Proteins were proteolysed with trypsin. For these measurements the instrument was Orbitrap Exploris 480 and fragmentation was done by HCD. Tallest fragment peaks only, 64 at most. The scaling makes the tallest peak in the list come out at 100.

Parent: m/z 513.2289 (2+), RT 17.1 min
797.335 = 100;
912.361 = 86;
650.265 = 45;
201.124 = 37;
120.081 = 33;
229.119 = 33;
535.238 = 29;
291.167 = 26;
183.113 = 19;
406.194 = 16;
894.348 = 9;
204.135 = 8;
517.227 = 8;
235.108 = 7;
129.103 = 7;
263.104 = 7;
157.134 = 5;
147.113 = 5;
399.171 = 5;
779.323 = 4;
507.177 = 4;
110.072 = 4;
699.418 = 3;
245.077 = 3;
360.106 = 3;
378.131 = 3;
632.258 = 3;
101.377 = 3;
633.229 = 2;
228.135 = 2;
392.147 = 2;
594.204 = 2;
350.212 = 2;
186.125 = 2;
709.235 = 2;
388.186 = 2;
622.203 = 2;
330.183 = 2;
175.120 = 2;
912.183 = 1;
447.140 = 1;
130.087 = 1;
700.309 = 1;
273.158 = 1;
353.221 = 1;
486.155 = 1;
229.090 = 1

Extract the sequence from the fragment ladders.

From precursor m/z 513.2289 and charge 2+, the neutral mass comes to 1024.443 Da.

y ladder, read from the C-terminal end, beginning with water plus a proton (19.018):
y1 147.113: +128.095 = K
y2 204.135: +57.022 = G
y3 291.167: +87.032 = S
y4 406.194: +115.027 = D
y5 535.238: +129.044 = E
y6 650.265: +115.027 = D
y7 797.335: +147.070 = F
y8 912.361: +115.026 = D
Difference between MH+ and the last y ion: 113.09 = L/I

The match is the peptide LDFDEDSGK. Its calculated mass is 1024.435 Da. The mass differences alone cannot distinguish L from I.

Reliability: 99%
Fragment annotation: 147.113 y1 +K, 204.135 y2 +G, 291.167 y3 +S, 406.194 y4 +D, 535.238 y5 +E, 650.265 y6 +D, 797.335 y7 +F, 399.171 y7++, 912.361 y8 +D, 229.119 b2 +LD, 129.103 y1-H2O, 130.087 y1-NH3, 186.125 y2-H2O, 273.158 y3-H2O, 388.186 y4-H2O, 517.227 y5-H2O, 632.258 y6-H2O, 779.323 y7-H2O, 894.348 y8-H2O, 201.124 a2, 235.108 internal DF-CO, 245.077 internal DE, 263.104 internal DF, 360.106 internal DED, 378.131 internal DFD, 392.147 internal FDE, 447.140 internal DEDS, 507.177 internal DFDE, 120.081 imm. F